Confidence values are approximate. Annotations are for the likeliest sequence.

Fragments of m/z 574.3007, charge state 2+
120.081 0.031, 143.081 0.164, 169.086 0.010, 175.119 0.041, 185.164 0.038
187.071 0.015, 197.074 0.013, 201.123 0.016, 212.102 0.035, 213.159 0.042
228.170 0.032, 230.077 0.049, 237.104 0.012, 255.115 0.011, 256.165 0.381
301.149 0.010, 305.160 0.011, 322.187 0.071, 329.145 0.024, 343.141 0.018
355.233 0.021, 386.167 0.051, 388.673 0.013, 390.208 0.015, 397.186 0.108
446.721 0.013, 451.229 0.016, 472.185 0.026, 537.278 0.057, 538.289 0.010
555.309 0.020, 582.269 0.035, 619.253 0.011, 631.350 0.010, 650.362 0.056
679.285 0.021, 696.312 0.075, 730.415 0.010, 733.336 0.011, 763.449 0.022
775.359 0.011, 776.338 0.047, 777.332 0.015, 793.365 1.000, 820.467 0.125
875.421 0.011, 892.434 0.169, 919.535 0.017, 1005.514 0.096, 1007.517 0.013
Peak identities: 120.081 immonium F, 143.081 b1, 175.119 y1, 185.164 internal IV-28, 212.102 internal PN, 213.159 internal IV, 228.170 a2, 256.165 b2, 305.160 y2-17, 322.187 y2, 343.141 internal PNM, 355.233 b3, 388.673 y6-17^2, 397.186 y6^2, 446.721 y7^2, 451.229 y3, 472.185 internal PNME, 582.269 y4, 619.253 internal PNMEF, 679.285 y5-17, 696.312 y5, 775.359 y6-18, 776.338 y6-17, 793.365 y6, 892.434 y7, 1005.514 y8
Best match: (+43.01)-VIVPNMEFR (99%)
PTMs: carbamylation on the N-terminus
Elemental formula: C51H82N14O14S
Theoretical neutral mass: 1146.5856 Da
Precursor mass error: +1.1 ppm
Backbone bonds with an ion: 8 of 8
Source protein: Exportin-2 (CSE1L, P55060)
Residues: 347-355
Organism: Homo sapiens

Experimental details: Origin (species): Homo sapiens. For digestion, trypsin was used. The technique used to fragment the peptides was HCD.